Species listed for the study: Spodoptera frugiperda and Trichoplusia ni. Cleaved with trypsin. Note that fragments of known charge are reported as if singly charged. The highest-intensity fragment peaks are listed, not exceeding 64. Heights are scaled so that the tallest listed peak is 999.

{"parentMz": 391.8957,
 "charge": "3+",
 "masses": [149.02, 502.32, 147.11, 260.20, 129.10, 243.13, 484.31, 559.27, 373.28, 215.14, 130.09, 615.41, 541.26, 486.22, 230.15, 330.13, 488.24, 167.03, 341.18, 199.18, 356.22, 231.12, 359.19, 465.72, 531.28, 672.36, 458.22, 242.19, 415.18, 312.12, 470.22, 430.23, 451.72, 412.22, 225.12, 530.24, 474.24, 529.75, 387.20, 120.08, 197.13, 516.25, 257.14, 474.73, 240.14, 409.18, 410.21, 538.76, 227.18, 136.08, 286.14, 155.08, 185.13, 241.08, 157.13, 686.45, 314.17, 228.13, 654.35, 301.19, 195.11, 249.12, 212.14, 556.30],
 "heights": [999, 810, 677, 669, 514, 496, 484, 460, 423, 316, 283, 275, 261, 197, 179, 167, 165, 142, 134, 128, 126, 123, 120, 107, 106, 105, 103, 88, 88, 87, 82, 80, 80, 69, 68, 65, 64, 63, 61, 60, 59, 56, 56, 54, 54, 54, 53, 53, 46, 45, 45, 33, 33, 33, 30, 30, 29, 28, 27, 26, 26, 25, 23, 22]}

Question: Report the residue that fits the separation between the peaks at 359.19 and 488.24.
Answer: The two peaks differ by 129.05; this matches glutamate (E), residue mass 129.04.

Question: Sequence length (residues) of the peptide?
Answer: 10 residues in total.

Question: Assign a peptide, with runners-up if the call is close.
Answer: TKEEALELLK
Assignment confidence: 0.99

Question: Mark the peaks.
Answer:
mz,ion
147.11,y1
260.20,y2
373.28,y3
502.32,y4
615.41,y5
686.45,y6
230.15,b2
359.19,b3
488.24,b4
559.27,b5
672.36,b6
129.10,y1-H2O
130.09,y1-NH3
242.19,y2-H2O
484.31,y4-H2O
212.14,b2-H2O
341.18,b3-H2O
470.22,b4-H2O
541.26,b5-H2O
654.35,b6-H2O
531.28,a5
157.13,internal AL-CO
185.13,internal AL
199.18,internal LL-CO
215.14,internal LE-CO
225.12,internal LE-H2O
227.18,internal LL
243.13,internal LE
312.12,internal EEA-H2O
314.17,internal EAL
330.13,internal EEA
356.22,internal LEL
458.22,internal KEEA

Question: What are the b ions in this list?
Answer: b2, b3, b4, b5 and b6.

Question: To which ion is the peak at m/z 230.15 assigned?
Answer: The ion b2 accounts for m/z 230.15: the first 2 residues (TK), charge 1+.

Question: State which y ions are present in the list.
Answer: y1, y2, y3, y4, y5 and y6.

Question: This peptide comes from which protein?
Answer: Peptidyl-prolyl cis-trans isomerase (LOC118278058, A0A2H1V2T2, Spodoptera frugiperda), residues 75 to 84 (other genes whose proteins hold it: 1).